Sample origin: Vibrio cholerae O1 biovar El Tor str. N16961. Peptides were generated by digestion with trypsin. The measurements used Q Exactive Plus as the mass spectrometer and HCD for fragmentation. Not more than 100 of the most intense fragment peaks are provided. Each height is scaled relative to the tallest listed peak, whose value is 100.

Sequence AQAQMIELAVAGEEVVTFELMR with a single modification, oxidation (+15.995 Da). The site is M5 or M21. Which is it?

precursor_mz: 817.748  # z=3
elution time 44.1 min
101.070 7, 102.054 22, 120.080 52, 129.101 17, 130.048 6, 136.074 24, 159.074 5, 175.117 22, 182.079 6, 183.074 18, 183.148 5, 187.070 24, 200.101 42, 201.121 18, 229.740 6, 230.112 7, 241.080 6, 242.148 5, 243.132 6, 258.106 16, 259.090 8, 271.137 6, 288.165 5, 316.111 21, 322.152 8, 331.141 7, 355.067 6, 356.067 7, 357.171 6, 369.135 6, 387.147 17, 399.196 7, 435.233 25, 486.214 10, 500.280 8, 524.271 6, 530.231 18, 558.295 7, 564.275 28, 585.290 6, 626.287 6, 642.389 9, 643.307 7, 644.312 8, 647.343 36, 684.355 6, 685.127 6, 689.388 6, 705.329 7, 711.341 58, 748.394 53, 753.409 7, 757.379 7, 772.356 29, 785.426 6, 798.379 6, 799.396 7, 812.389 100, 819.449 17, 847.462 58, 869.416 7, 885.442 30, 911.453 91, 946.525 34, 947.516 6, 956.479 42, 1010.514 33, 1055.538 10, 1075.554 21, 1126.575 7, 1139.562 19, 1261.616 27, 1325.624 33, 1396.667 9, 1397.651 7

What is seen for y5 at 711.341, y6 at 812.389 and y7 at 911.453 fits M21 and does not fit M5. The modification is placed on M21, which gives AQAQMIELAVAGEEVVTFELM(ox)R.

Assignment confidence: 99%
Peak identities:
y1 175.117
y2 322.152
y3 435.233
y4 564.275
y5 711.341
y6 812.389
y7 911.453
y8 1010.514
y9 1139.562
y11 1325.624
y12 1396.667
b2 200.101
b3 271.137
b4 399.196
b5 530.231
b6 643.307
b7 772.356
b8 885.442
b9 956.479
b10 1055.538
b11 1126.575
y4-CH4SO 500.280
y5-CH4SO 647.343
y6-CH4SO 748.394
y7-CH4SO 847.462
y8-CH4SO 946.525
b2-NH3 183.074
b6-NH3 626.287
GE-CO internal 159.074
GE internal 187.070
VT internal 201.121
EE-H2O internal 241.080
AVA internal 242.148
IE internal 243.132
AGE internal 258.106
EE internal 259.090
GEE internal 316.111
AQM internal 331.141
VAGE internal 357.171
AGEE internal 387.147
imm(Q) 101.070
imm(E) 102.054
imm(F) 120.080